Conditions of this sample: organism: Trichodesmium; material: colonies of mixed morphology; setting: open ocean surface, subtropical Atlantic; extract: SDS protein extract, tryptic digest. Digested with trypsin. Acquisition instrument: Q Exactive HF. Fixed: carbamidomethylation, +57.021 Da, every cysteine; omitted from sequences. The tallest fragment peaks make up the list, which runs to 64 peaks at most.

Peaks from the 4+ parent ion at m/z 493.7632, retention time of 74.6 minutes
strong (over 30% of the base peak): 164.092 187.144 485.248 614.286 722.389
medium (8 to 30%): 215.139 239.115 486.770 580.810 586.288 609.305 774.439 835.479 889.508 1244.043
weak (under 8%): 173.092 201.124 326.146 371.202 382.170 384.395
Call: RVDGGEVVSTHIIARPHE
Posterior probability: 99%
Modifications: none
Formula: C84H138N28O27
Theoretical neutral mass: 1971.0286 Da
Precursor mass error: -2.5 ppm
Matched intensity: 69%
Bonds covered: 9 of 17
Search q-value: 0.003
Specificity: one end was not made by the enzyme
Residues the ladder does not order: R1-D3, S9-T10, A14-R15, P16-E18
Peak assignments: 239.115 [internal TH], 326.146 [internal STH], 371.202 [b3], 382.170 [y3], 485.248 [b5], 486.770 [y8++], 580.810 [y10++], 586.288 [a6], 609.305 [y5], 614.286 [b6], 722.389 [y6], 835.479 [y7]